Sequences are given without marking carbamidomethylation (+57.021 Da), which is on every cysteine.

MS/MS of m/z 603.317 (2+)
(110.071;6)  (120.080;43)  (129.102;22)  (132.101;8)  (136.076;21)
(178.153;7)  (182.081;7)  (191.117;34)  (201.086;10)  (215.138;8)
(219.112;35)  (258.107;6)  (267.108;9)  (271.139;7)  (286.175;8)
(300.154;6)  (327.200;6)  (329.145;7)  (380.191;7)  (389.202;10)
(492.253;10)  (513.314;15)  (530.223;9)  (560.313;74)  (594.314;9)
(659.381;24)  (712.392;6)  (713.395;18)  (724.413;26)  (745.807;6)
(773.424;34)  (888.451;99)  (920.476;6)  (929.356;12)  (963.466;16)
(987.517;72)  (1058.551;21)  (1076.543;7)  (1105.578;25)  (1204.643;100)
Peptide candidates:
1. FAVDNVGNRTL: 0.99
PTMs: none
Chemical formula: C52H84N16O17
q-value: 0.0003
From protein: G patch domain-containing protein 2 (GPATCH2, Q9NW75)
Neutral mass: 1204.619 Da
Residues the ladder does not order: G7-T10
Fragment ions: 888.451 -> y8 | 560.313 -> y5 | 987.517 -> y9 | 120.080 -> imm. F | 219.112 -> b2 | 191.117 -> a2 | 773.424 -> y7 | 659.381 -> y6 | 1058.551 -> y10 | 594.314 -> precursor-H2O^2+ | 530.223 -> b5-NH3 | 215.138 -> y2-H2O | 132.101 -> y1 | 329.145 -> internal-VDN | 271.139 -> internal-NVG

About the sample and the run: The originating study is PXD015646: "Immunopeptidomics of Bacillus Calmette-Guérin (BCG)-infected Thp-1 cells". Was there a digestion step? No, the peptides were measured without protease treatment. The mass spectrometer used for acquisition was Orbitrap Fusion Lumos.